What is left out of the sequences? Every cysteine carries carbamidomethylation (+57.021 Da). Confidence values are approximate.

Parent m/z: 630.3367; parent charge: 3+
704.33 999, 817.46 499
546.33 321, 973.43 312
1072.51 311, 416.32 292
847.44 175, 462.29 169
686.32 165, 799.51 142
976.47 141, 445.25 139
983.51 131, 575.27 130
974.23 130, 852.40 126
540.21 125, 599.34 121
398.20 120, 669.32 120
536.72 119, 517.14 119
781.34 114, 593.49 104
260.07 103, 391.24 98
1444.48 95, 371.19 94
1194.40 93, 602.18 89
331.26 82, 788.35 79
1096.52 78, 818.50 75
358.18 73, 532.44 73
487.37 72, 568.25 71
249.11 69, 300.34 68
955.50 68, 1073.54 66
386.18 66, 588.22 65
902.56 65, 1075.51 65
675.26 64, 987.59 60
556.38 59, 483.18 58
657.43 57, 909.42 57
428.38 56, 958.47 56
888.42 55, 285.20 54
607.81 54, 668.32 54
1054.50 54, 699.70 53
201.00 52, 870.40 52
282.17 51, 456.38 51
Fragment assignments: 260.07 = y2+ +LK, 331.26 = y3+ +A, 445.25 = y4+ +N, 546.33 = y5+ +T, 704.33 = y7+ +SA, 817.46 = y8+ +I, 987.59 = y10+ +AV, 607.81 = y13++ +GGL, 517.14 = b5+, 588.22 = b6+ +A, 675.26 = b7+ +S, 973.43 = b11+, 487.37 = b11++, 1072.51 = b12+ +V, 536.72 = b12++, 593.49 = b13++ +I, 686.32 = y7-H2O+, 799.51 = y8-H2O+, 955.50 = b11-H2O+, 1054.50 = b12-H2O+, 818.50 = y8+ isotope, 1073.54 = b12+ isotope
Peptide: VEGACASGGLAVISATNALK - 99%
PTMs: only the fixed ones; Molecular formula: C79H137N23O28S; Theoretical neutral mass: 1887.9724 Da; Precursor error: +8.4 ppm; Share of listed intensity explained: 51%; Neutral mass: 1887.988 Da; Order not shown by the fragments: V1-C5, G8-L10, S14-A15, L19-K20

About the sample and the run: The sample under study is from Leishmania donovani. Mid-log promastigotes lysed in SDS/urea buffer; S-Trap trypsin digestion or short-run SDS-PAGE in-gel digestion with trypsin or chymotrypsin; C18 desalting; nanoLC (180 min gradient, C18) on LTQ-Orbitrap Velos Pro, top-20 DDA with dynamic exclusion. Experimental condition: strain: HU3; material: promastigote cells; time: mid-logarithmic growth phase; medium: RPMI with 10% fetal bovine serum and hemin. Protease used: trypsin. Data acquired on LTQ Orbitrap Velos. Fragments were measured at unit resolution, so match them within 0.5 m/z.